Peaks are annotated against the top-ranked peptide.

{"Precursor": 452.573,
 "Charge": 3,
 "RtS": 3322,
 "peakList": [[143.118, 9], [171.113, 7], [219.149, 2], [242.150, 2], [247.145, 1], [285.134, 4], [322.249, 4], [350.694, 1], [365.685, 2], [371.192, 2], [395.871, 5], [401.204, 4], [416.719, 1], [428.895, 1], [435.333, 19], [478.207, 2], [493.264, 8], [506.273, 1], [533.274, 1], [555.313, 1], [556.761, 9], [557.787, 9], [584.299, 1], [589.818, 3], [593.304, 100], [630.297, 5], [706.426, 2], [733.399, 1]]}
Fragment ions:
143.12: a2
171.11: b2
242.15: b3
365.69: y6^2
371.19: b4
395.87: y11^3
401.20: y7^2
416.72: b9-18^2
428.90: y12^3
493.26: y9^2
506.27: y4
555.31: b6
557.79: y10^2
584.30: y11-18^2
593.30: y11^2
Best match: AVAEAIASHYAPR - 0.99
Modified residues: none | Molecular formula: C60H94N18O18 | Explained intensity: 74% | Bond coverage: 7 of 12 | Observed mass: 1354.697 Da | Stretches of unproven order: A5-I6, S8-H9, Y10-R13

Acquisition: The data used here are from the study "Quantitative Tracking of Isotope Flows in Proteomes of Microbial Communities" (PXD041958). Chemoautotrophic acid mine drainage biofilms grown in laboratory bioreactors with (15NH4)2SO4 as nitrogen source; whole-cell protein extract digested and analysed by LC-MS/MS on an LTQ Orbitrap Velos with Orbitrap MS2. Conditions of this sample: organism: acid mine drainage microbial community; material: biofilm; time: time point 0; setting: laboratory bioreactor, 40 °C, aerobic. Protease used: trypsin. Note that the data were acquired on LTQ Orbitrap Velos with CID fragmentation.